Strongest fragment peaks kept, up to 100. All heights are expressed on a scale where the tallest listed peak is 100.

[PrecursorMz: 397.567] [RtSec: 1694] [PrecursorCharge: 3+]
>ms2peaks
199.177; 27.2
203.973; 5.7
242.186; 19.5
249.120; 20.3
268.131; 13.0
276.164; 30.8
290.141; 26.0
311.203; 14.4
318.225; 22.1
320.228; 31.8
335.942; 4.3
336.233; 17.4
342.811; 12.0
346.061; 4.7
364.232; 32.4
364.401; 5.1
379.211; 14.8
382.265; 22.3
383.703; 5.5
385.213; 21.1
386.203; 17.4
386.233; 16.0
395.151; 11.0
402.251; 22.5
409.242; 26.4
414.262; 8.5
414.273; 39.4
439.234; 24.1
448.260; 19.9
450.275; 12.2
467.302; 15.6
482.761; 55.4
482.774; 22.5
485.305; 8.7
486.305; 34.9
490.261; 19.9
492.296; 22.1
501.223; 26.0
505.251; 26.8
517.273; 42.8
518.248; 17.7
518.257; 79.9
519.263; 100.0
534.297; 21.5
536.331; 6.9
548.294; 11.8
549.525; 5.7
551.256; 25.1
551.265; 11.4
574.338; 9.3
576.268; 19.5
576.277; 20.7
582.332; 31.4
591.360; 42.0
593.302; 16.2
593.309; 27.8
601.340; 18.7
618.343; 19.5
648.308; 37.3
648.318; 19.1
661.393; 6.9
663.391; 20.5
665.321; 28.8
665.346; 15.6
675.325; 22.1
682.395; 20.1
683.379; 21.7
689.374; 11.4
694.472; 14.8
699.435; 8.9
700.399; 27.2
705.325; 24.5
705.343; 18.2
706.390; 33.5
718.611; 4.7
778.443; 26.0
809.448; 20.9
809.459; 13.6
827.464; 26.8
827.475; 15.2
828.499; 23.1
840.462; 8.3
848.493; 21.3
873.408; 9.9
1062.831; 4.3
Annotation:
m/z 414.273: y4
m/z 485.305: y5
m/z 827.464: y8
m/z 482.761: y9++
m/z 364.232: b3
m/z 492.296: b4
m/z 591.360: b5
m/z 706.390: b6
m/z 242.186: y2-H2O
m/z 582.332: y6-H2O
m/z 809.448: y8-H2O
m/z 574.338: b5-NH3
m/z 689.374: b6-NH3
m/z 199.177: a2
m/z 336.233: a3
m/z 379.211: int IHQ
Call: IIHQVDAPGLK (99%)
Mods: none; Explained intensity: 23%; Bond coverage: 6 of 10; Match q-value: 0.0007; Protein: Alanyl-tRNA editing protein AlaX-M (NEF87_001369, A0ABY6HNJ6); Taxon: Candidatus Lokiarchaeum; Neutral mass: 1189.679 Da; Residues the ladder does not order: P8-K11

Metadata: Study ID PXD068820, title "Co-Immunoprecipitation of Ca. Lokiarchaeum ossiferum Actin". Organism: Candidatus Lokiarchaeum ossiferum. Sample details: material: formaldehyde-crosslinked cell lysate; treatment: anti-Lokiactin antibody pull-down; extract: immunoprecipitation, on-bead digest. The peptides come from proteins digested with trypsin. Data were collected on timsTOF HT.